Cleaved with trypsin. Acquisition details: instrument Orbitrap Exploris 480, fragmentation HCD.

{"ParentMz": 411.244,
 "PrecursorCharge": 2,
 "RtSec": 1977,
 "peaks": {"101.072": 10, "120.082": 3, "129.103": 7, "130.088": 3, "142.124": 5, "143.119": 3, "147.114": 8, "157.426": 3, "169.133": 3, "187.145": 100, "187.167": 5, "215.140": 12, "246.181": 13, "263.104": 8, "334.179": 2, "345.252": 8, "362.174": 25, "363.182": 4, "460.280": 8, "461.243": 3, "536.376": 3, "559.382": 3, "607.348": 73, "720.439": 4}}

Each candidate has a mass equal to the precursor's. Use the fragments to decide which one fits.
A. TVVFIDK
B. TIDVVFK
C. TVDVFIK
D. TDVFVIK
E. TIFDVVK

E = TIFDVVK.

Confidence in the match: firm, 99%
Annotated peaks: 187.145 is a2, 607.348 is y5, 362.174 is FDV internal, 246.181 is y2, 215.140 is b2, 460.280 is y4, 147.114 is y1, 263.104 is FD internal, 345.252 is y3, 129.103 is y1-H2O, 720.439 is y6, 120.082 is Imm-F, 461.243 is FDVV internal, 130.088 is y1-NH3